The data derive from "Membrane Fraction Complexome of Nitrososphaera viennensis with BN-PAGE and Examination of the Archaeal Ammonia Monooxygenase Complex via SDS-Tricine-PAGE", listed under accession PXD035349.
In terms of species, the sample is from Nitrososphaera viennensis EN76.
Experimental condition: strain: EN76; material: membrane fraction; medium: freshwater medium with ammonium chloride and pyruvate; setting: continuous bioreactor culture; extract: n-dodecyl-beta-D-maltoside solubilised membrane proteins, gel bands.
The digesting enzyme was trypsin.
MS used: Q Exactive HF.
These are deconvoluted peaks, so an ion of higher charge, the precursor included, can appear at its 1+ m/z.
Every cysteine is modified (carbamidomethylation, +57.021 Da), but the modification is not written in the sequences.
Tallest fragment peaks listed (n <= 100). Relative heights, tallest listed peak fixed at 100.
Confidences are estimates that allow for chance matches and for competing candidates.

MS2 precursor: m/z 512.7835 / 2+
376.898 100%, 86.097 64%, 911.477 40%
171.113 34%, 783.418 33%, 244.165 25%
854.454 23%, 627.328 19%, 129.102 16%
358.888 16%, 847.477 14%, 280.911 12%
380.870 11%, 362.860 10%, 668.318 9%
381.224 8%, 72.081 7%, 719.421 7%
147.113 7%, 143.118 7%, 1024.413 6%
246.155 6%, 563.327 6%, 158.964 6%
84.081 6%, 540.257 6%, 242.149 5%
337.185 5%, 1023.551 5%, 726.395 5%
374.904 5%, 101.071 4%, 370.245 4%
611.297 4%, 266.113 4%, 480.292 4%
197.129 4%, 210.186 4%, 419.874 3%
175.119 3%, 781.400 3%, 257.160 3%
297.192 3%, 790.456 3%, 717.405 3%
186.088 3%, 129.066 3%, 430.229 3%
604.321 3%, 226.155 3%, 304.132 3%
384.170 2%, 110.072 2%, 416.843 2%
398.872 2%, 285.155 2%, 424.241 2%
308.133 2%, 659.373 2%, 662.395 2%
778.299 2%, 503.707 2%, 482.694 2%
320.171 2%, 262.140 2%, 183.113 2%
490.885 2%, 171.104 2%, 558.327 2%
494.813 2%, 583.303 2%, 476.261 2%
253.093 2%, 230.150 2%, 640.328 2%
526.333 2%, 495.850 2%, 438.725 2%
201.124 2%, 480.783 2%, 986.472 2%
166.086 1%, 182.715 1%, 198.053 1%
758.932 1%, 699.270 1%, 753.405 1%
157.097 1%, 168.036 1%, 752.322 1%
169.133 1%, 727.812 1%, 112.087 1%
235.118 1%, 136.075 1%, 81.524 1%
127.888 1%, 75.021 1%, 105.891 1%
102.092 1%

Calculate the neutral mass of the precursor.
Evaluating 2 × (m/z − 1.00728) gives 1023.552 Da.

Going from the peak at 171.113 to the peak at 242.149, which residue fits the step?
The spacing comes out at 71.036. That corresponds to alanine (A), residue mass 71.037.

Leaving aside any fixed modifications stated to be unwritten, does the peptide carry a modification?
Yes, the peptide carries oxidation on M6.

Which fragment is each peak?
y(1) +K = 147.11, y(2) +P = 244.17, y(3) +H = 381.22, y(4) +V = 480.29, y(5) +M[+15.9949] = 627.33, y(6) +V = 726.40, y(7) +G = 783.42, y(8) +A = 854.45, y(9) +G = 911.48, b(2) +LG = 171.11, b(3) +A = 242.15, b(8) = 781.40, y(1)-18 = 129.10, y(2)-18 = 226.16, y(5)-64 = 563.33, y(6)-64 = 662.40, y(7)-64 = 719.42, y(8)-64 = 790.46, y(9)-64 = 847.48, b(8)-64 = 717.41, a(2) = 143.12, a(8) = 753.41, parent-64^2+ = 480.78, internal GA-28 = 101.07, internal GA = 129.07, internal GV = 157.10, internal GAG = 186.09, internal HP = 235.12, internal GAGV = 285.16, internal GVM[+15.9949] = 304.13, internal M[+15.9949]VH = 384.17, immonium V = 72.08, immonium K-17 = 84.08, immonium L/I = 86.10, immonium H = 110.07

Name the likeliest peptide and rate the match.
LGAGVM[+15.9949]VHPK
Conf.: very high, 99%

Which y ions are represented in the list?
y1, y2, y3, y4, y5, y6, y7, y8 and y9.

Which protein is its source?
Putative glycosyltransferase (NVIE_004520, A0A060HM41), residues 339 to 348.

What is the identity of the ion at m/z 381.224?
The signal at m/z 381.224 corresponds to y(3), namely the last 3 residues (HPK), charge 1+.